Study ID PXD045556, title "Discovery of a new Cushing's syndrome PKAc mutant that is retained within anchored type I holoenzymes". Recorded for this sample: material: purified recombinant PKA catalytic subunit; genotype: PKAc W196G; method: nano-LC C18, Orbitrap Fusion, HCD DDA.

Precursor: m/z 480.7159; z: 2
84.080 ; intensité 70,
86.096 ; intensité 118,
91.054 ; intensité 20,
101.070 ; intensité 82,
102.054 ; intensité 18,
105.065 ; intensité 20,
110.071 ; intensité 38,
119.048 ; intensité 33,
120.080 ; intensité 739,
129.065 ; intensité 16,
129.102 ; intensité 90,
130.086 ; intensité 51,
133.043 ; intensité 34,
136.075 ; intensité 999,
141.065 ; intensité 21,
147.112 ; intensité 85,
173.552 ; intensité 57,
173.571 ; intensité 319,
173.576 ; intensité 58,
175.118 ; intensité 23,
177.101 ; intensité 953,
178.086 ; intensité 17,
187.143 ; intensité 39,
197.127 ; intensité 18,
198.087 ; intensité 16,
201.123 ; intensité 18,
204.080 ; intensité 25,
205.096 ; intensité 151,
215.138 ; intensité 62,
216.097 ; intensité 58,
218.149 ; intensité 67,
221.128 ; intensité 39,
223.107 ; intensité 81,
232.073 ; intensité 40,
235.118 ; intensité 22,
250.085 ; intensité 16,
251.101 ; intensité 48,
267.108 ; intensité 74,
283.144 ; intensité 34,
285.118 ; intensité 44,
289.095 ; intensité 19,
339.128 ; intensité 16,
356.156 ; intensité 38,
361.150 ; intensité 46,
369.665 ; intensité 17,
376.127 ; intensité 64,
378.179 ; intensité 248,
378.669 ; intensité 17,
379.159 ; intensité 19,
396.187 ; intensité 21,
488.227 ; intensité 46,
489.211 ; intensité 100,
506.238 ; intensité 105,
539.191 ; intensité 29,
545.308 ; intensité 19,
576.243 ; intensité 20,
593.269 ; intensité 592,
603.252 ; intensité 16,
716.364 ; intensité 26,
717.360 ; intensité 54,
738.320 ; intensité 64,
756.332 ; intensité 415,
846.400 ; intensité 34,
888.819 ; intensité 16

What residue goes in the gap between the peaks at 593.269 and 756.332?
The residue matching the gap of 163.063 is tyrosine (Y), residue mass 163.063.

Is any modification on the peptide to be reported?
Yes, the peptide bears carbamidomethylation on C6.

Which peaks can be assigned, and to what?
* 84.08 = immonium K-NH3
* 101.07 = immonium Q
* 120.08 = immonium F
* 129.10 = y(1)-H2O
* 130.09 = y(1)-NH3
* 133.04 = immonium C(cam)
* 136.08 = immonium Y
* 147.11 = y(1)
* 177.10 = a(2)
* 198.09 = internal SQ-H2O
* 201.12 = y(2)-NH3
* 204.08 = internal C[Carbamidomethyl]A-CO
* 205.10 = b(2)
* 216.10 = internal SQ
* 218.15 = y(2)
* 223.11 = internal YS-CO
* 232.07 = internal C[Carbamidomethyl]A
* 251.10 = internal YS
* 289.10 = internal QC[Carbamidomethyl]
* 361.15 = y(3)-NH3
* 369.67 = y(6)-H2O²⁺
* 376.13 = internal SQC[Carbamidomethyl]
* 378.18 = y(3)
* 378.67 = y(6)²⁺
* 379.16 = internal YSQ
* 488.23 = y(4)-H2O
* 489.21 = y(4)-NH3
* 506.24 = y(4)
* 539.19 = internal YSQC[Carbamidomethyl]
* 576.24 = y(5)-NH3
* 593.27 = y(5)
* 738.32 = y(6)-H2O
* 756.33 = y(6)

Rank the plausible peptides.
1. GFYSQC[Carbamidomethyl]AK, 99%

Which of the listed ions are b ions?
b2.

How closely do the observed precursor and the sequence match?
The calculated value is m/z 480.7158, and the resulting error is +0.2 ppm.

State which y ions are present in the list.
y1, y2, y3, y4, y5 and y6.